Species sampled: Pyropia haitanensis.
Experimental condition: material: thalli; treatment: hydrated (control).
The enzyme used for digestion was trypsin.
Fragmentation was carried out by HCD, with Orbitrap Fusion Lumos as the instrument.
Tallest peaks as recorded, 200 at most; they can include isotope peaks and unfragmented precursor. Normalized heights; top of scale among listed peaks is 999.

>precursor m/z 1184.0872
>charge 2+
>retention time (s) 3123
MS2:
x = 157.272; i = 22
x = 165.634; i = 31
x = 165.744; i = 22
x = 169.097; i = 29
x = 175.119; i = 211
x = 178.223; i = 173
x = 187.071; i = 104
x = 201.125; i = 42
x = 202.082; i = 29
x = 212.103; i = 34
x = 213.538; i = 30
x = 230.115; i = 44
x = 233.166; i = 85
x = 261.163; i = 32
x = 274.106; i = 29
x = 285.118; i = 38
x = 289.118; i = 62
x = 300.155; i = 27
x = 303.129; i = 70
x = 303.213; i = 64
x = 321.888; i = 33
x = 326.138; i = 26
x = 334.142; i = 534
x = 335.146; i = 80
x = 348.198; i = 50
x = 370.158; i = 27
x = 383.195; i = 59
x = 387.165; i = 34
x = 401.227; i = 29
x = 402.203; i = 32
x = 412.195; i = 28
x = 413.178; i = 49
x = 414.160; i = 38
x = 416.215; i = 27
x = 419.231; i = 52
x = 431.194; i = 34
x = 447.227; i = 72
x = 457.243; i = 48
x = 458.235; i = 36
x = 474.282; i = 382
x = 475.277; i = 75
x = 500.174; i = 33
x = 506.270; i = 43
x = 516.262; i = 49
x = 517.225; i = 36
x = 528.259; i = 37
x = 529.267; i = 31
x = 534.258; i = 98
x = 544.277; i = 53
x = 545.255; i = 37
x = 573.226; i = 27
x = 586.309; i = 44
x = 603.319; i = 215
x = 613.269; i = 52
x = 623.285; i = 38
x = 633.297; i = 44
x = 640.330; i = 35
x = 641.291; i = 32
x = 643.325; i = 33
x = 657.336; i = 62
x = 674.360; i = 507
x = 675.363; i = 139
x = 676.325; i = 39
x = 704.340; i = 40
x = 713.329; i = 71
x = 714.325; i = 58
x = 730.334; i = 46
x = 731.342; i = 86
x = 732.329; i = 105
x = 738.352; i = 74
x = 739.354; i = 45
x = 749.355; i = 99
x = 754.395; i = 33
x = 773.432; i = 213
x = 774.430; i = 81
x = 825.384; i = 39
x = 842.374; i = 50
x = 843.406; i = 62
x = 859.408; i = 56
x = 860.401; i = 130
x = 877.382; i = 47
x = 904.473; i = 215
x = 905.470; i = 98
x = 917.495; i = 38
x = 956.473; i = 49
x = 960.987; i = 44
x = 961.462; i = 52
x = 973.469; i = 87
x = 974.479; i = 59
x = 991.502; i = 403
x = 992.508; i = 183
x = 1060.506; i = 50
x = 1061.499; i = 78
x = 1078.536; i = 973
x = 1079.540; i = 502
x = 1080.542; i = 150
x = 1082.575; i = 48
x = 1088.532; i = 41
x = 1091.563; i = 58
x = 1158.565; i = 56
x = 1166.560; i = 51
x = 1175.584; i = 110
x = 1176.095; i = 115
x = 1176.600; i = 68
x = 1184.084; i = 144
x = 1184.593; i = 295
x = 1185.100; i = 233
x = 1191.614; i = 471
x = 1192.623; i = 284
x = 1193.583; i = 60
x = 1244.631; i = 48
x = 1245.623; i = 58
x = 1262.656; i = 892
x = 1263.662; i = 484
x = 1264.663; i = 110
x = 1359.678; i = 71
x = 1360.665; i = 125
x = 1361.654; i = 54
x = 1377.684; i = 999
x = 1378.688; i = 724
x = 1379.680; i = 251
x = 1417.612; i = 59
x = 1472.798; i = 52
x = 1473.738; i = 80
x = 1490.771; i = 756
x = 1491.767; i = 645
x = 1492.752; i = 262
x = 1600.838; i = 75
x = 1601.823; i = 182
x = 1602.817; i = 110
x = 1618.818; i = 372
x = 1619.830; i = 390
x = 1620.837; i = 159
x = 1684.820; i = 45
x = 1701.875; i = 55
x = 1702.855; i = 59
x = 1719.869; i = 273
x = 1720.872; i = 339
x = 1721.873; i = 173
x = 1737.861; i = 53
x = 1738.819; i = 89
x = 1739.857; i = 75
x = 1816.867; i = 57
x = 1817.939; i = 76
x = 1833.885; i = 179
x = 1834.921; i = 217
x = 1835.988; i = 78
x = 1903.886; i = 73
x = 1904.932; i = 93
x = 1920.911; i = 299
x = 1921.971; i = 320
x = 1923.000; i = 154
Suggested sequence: GEFLSNTQLDALSSMVAEGNKR [high]
PTMs: none; Formula: C99H163N29O36S; Calculated mass: 2366.1536 Da; Backbone bonds with an ion: 19 of 21; Neutral mass: 2366.160 Da; Stretches of unproven order: G1-E2, G19-N20
Explained peaks:
mz,ion
175.119,y1
187.071,b2
201.125,internal LS
202.082,internal SN
212.103,internal TQ-H2O
230.115,internal TQ
233.166,internal FL-CO
261.163,internal FL
285.118,internal SNT-H2O
300.155,internal LDA
303.129,internal SNT
303.213,y2
334.142,b3
335.146,b3 M+1
416.215,internal LSNT
419.231,a4
431.194,internal MVAE
447.227,b4
457.243,y4-NH3
474.282,y4
534.258,b5
603.319,y5
657.336,y6-NH3
674.360,y6
675.363,y6 M+1
731.342,b7-H2O
732.329,b7-NH3
749.355,b7
773.432,y7
774.430,y7 M+1
859.408,b8-H2O
904.473,y8
905.470,y8 M+1
960.987,y18^2
973.469,b9-NH3
974.479,b9-NH3 M+1
991.502,y9
992.508,y9 M+1
1060.506,y10-H2O
1061.499,y10-NH3
1078.536,y10
1079.540,y10 M+1
1080.542,y10 M+2
1088.532,b21-NH3^2
1158.565,b11-H2O
1175.584,precursor-NH3^2
1176.095,precursor-NH3^2 M+1
1176.600,precursor-NH3^2 M+2
1184.084,precursor^2
1184.593,precursor^2 M+1
1185.100,precursor^2 M+2
1191.614,y11
1192.623,y11 M+1
1244.631,y12-H2O
1245.623,y12-NH3
1262.656,y12
1263.662,y12 M+1
1264.663,y12 M+2
1359.678,y13-H2O
1360.665,y13-NH3
1377.684,y13
1378.688,y13 M+1
1379.680,y13 M+2
1473.738,y14-NH3
1490.771,y14
1491.767,y14 M+1
1600.838,y15-H2O
1601.823,y15-NH3
1602.817,y15-NH3 M+1
1618.818,y15
1619.830,y15 M+1
1620.837,y15 M+2
1701.875,y16-H2O
1702.855,y16-NH3
1719.869,y16
1720.872,y16 M+1
1721.873,y16 M+2
1816.867,y17-NH3
1833.885,y17
1903.886,y18-NH3
1920.911,y18